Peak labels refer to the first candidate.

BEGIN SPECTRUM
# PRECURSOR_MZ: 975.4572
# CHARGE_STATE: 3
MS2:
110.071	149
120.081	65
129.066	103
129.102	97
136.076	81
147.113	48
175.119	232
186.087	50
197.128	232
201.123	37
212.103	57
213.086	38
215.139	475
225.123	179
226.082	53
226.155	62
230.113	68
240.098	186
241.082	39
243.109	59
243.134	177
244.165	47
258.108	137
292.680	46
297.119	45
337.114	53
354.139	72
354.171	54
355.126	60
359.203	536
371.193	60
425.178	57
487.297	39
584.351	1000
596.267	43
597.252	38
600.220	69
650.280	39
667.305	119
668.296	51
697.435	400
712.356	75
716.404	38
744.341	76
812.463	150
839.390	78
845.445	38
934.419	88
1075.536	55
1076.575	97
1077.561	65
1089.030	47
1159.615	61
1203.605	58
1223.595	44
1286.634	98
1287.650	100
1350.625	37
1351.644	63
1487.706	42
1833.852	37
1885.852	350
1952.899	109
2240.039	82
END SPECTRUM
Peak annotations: 136.076 = Y immonium, 175.119 = y1, 186.087 = internal NA, 201.123 = internal SL, 212.103 = internal TQ-H2O, 215.139 = a2, 225.123 = b2-H2O, 226.155 = internal PK, 230.113 = internal TQ, 240.098 = internal EQ-H2O, 243.109 = internal QN, 243.134 = b2, 258.108 = internal EQ, 292.680 = y5 2+, 354.171 = b3-H2O, 359.203 = y3, 371.193 = internal LEQ, 487.297 = y4, 584.351 = y5, 596.267 = b5-H2O, 597.252 = b5-NH3, 667.305 = b6-H2O, 668.296 = b6-NH3, 697.435 = y6, 812.463 = y7, 1076.575 = y9, 1159.615 = y10-CH4SO, 1223.595 = y10, 1833.852 = y15-H2O, 1952.899 = y16, 2240.039 = y19
Plausible peptides: {"ELEQNASSLTQENEQM(ox)TYDIPKPSR": "high, 99%"}
Modified residues: oxidation on M16
Molecular formula: C121H194N34O48S
Matched intensity: 65%
Bond coverage: 11 of 24
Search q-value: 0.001
Observed mass: 2923.350 Da

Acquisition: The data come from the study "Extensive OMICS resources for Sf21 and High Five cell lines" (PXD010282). Species listed for the study: Spodoptera frugiperda and Trichoplusia ni. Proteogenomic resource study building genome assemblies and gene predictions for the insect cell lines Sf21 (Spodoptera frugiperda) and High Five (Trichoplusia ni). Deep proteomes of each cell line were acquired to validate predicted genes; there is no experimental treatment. Conditions of this sample: strain: Sf21; material: cells; extract: tryptic peptides, high pH reversed-phase prefractionated; method: MaxQuant Andromeda peak list, HCD FTMS. Digestion protease: trypsin. Fragment peaks have been charge-reduced to 1+ wherever their charge could be determined.